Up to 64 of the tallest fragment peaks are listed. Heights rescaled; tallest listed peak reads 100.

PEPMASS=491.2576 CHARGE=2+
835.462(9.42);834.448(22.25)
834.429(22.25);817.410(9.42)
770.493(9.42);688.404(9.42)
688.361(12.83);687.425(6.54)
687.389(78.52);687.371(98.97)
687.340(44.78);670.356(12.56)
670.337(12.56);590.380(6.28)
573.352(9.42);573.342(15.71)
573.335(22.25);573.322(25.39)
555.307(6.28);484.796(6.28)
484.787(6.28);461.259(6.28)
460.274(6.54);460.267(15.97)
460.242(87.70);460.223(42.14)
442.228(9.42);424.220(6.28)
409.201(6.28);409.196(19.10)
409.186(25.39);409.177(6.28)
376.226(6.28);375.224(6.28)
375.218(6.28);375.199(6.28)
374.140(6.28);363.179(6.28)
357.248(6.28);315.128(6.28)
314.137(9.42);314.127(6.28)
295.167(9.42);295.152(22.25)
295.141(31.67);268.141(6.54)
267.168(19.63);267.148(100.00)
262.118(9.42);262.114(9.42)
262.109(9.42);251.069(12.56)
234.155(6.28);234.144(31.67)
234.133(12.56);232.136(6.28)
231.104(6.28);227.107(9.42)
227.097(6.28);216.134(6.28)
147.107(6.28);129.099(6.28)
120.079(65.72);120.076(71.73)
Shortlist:
1) FFNLPESK, very high, 99%
Cleavages seen: 5 of 7 | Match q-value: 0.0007 | From protein: NAD(P)-binding domain-containing protein (CHLRE_02g083800v5, A0A2K3E0N9) | Species: Chlamydomonas reinhardtii | Order taken from the database: P5-E6, S7-K8
Identified fragments:
a2 267.148
y6 687.371
y4 460.242
immonium F 120.079
y2 234.144
b2 295.141
b3 409.186
y5 573.322
y7 834.429
y6-NH3 670.337
int. FN 262.118
y4-H2O 442.228
y7-NH3 817.410
y2-H2O 216.134
int. FNL 375.199
y7-NH3^2 409.201
y5-H2O 555.307

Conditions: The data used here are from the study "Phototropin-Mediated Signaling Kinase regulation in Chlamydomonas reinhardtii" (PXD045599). Taxon: Chlamydomonas reinhardtii. The digest was prepared with trypsin. The data come from TripleTOF 5600.